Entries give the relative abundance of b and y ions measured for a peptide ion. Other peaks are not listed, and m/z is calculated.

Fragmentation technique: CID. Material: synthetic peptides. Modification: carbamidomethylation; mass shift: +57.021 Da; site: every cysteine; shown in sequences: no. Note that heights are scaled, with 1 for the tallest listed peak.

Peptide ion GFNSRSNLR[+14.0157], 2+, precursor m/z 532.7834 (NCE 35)
189.135 = 0.50 (y1)
205.097 = 0.14 (b2)
252.150 = 0.02 (y4^2+)
281.640 = 0.01 (b5^2+)
302.219 = 0.27 (y2)
319.140 = 0.06 (b3)
325.156 = 0.04 (b6^2+)
330.201 = 0.04 (y5^2+)
373.717 = 0.20 (y6^2+)
382.178 = 0.02 (b7^2+)
406.172 = 0.08 (b4)
416.262 = 0.21 (y3)
430.738 = 0.20 (y7^2+)
438.720 = 0.04 (b8^2+)
503.294 = 0.83 (y4)
504.273 = 0.60 (y8^2+)
562.273 = 0.23 (b5)
649.305 = 0.06 (b6)
659.395 = 0.01 (y5)
746.427 = 0.13 (y6)
763.348 = 0.34 (b7)
860.470 = 0.05 (y7)
876.432 = 1.00 (b8)

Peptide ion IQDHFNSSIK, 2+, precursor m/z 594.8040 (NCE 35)
242.150 = 0.15 (b2)
260.197 = 0.03 (y2)
347.229 = 0.03 (y3)
357.177 = 0.10 (b3)
416.719 = 0.13 (y7^2+)
434.261 = 0.07 (y4)
465.209 = 0.07 (b8^2+)
474.233 = 0.28 (y8^2+)
494.236 = 0.15 (b4)
521.751 = 0.03 (b9^2+)
538.262 = 0.27 (y9^2+)
548.304 = 0.18 (y5)
641.304 = 0.08 (b5)
695.372 = 0.34 (y6)
755.347 = 0.08 (b6)
832.431 = 0.38 (y7)
842.379 = 0.04 (b7)
929.411 = 0.15 (b8)
947.458 = 1.00 (y8)
1042.495 = 0.16 (b9)
1075.517 = 0.03 (y9)

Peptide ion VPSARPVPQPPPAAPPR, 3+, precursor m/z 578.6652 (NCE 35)
197.128 = 0.02 (b2)
304.679 = 0.08 (y6^2+)
353.206 = 0.15 (y7^2+)
369.224 = 0.04 (y3)
401.732 = 1.00 (y8^2+)
402.740 = 0.35 (b8^2+)
440.262 = 0.03 (y4)
465.761 = 0.03 (y9^2+)
466.769 = 0.33 (b9^2+)
511.299 = 0.03 (y5)
514.288 = 0.10 (y10^2+)
515.296 = 0.13 (b10^2+)
563.822 = 0.07 (y11^2+)
608.352 = 0.16 (y6)
612.348 = 0.01 (y12^2+)
683.385 = 0.02 (b14^2+)
690.399 = 0.01 (y13^2+)
705.404 = 0.19 (y7)
707.420 = 0.08 (b7)
731.912 = 0.03 (b15^2+)
769.434 = 0.17 (y15^2+)
802.457 = 0.19 (y8)
804.473 = 0.02 (b8)
817.960 = 0.04 (y16^2+)
932.531 = 0.46 (b9)

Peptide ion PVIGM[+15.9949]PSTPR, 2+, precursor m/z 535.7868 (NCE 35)
197.128 = 0.29 (b2)
272.172 = 0.07 (y2)
310.213 = 0.15 (b3)
352.673 = 0.04 (y6^2+)
367.234 = 0.05 (b4)
373.219 = 0.06 (y3)
381.184 = 0.04 (y7^2+)
437.726 = 0.16 (y8^2+)
460.251 = 0.06 (y4)
487.260 = 0.09 (y9^2+)
514.269 = 0.47 (b5)
557.304 = 0.73 (y5)
611.322 = 0.04 (b6)
698.354 = 0.09 (b7)
704.340 = 0.20 (y6)
761.361 = 0.63 (y7)
799.402 = 0.06 (b8)
874.445 = 1.00 (y8)
896.455 = 0.01 (b9)
973.514 = 0.05 (y9)

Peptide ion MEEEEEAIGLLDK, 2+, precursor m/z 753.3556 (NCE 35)
261.090 = 0.13 (b2)
262.140 = 0.10 (y2)
375.224 = 0.26 (y3)
390.133 = 0.11 (b3)
488.308 = 0.14 (y4)
519.176 = 0.10 (b4)
545.329 = 1.00 (y5)
558.793 = 0.05 (y10^2+)
648.218 = 0.20 (b5)
658.413 = 0.34 (y6)
687.835 = 0.08 (y12^2+)
729.451 = 0.34 (y7)
777.261 = 0.08 (b6)
848.298 = 0.23 (b7)
858.493 = 0.31 (y8)
961.382 = 0.53 (b8)
987.536 = 0.24 (y9)
1018.403 = 0.15 (b9)
1116.578 = 0.32 (y10)
1131.487 = 0.43 (b10)
1244.572 = 0.12 (b11)
1245.621 = 0.42 (y11)
1359.598 = 0.07 (b12)
1374.663 = 0.03 (y12)

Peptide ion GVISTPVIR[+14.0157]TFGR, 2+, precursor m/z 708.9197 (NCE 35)
232.140 = 0.05 (y2)
270.181 = 0.13 (b3)
357.213 = 0.10 (b4)
379.209 = 0.16 (y3)
382.232 = 0.02 (y6^2+)
458.261 = 0.09 (b5)
469.295 = 0.03 (b9^2+)
480.257 = 1.00 (y4)
519.819 = 0.10 (b10^2+)
530.817 = 0.31 (y9^2+)
555.314 = 0.02 (b6)
574.333 = 0.47 (y10^2+)
593.353 = 0.08 (b11^2+)
621.864 = 0.10 (b12^2+)
630.875 = 0.31 (y11^2+)
650.373 = 0.13 (y5)
763.457 = 0.08 (y6)
767.466 = 0.03 (b8)
862.526 = 0.02 (y7)
937.583 = 0.19 (b9)
959.578 = 0.45 (y8)
1038.631 = 0.11 (b10)
1060.626 = 0.08 (y9)
1147.658 = 0.12 (y10)
1185.699 = 0.07 (b11)
1242.720 = 0.34 (b12)
1260.742 = 0.23 (y11)

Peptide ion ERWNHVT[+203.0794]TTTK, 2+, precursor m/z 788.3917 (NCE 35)
248.160 = 0.07 (y2)
286.151 = 0.07 (b2)
349.208 = 0.29 (y3)
411.704 = 0.07 (b6^2+)
427.229 = 0.06 (y6^2+)
450.256 = 0.25 (y4)
495.759 = 0.07 (y7^2+)
552.780 = 0.04 (y8^2+)
563.767 = 0.24 (b7^2+)
586.273 = 0.37 (b4)
614.291 = 0.66 (b8^2+)
664.815 = 0.54 (b9^2+)
715.339 = 0.25 (b10^2+)
723.332 = 0.64 (b5)
754.383 = 0.56 (y5)
822.401 = 1.00 (b6)
853.451 = 0.15 (y6)
990.510 = 0.03 (y7)
1104.553 = 0.02 (y8)
1126.528 = 0.01 (b7)
1227.575 = 0.18 (b8)
1290.632 = 0.08 (y9)
1328.623 = 0.13 (b9)

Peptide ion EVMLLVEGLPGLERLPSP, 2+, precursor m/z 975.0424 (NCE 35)
300.155 = 0.05 (y3)
413.239 = 0.02 (y4)
568.327 = 0.02 (y11^2+)
569.341 = 0.06 (y5)
586.327 = 0.02 (b5)
685.395 = 0.06 (b6)
698.383 = 0.09 (y6)
768.926 = 0.04 (b14^2+)
811.467 = 0.02 (y7)
814.438 = 0.03 (b7)
825.468 = 0.06 (b15^2+)
868.489 = 0.03 (y8)
871.459 = 0.19 (b8)
917.511 = 0.19 (b17^2+)
965.541 = 1.00 (y9)
984.543 = 0.17 (b9)
1078.625 = 0.06 (y10)
1081.596 = 0.01 (b10)
1135.647 = 0.11 (y11)
1251.702 = 0.08 (b12)
1264.690 = 0.09 (y12)
1363.758 = 0.03 (y13)
1380.744 = 0.04 (b13)
1476.842 = 0.02 (y14)
1536.845 = 0.07 (b14)
1649.929 = 0.29 (b15)

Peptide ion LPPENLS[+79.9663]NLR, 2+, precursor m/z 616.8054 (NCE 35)
175.119 = 0.02 (y1)
211.144 = 0.09 (b2)
288.203 = 0.06 (y2)
308.197 = 0.08 (b3)
341.668 = 0.02 (y5^2+)
398.689 = 0.05 (y6^2+)
402.246 = 0.06 (y3)
437.239 = 0.04 (b4)
463.211 = 0.23 (y7^2+)
511.737 = 0.52 (y8^2+)
551.282 = 0.07 (b5)
560.263 = 1.00 (y9^2+)
569.244 = 0.12 (y4)
664.366 = 0.03 (b6)
682.328 = 0.02 (y5)
796.371 = 0.06 (y6)
831.365 = 0.01 (b7)
925.414 = 0.11 (y7)
945.408 = 0.02 (b8)
1022.467 = 0.36 (y8)
1058.492 = 0.04 (b9)

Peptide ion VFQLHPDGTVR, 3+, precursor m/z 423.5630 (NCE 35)
175.119 = 0.02 (y1)
247.144 = 0.24 (b2)
274.187 = 0.02 (y2)
322.672 = 0.17 (y6^2+)
361.703 = 0.02 (b6^2+)
375.235 = 0.06 (y3)
391.201 = 0.11 (y7^2+)
432.257 = 0.01 (y4)
447.727 = 0.21 (b8^2+)
488.287 = 0.02 (b4)
511.773 = 0.88 (y9^2+)
547.283 = 0.01 (y5)
585.307 = 1.00 (y10^2+)
625.346 = 0.04 (b5)
644.336 = 0.08 (y6)
781.395 = 0.02 (y7)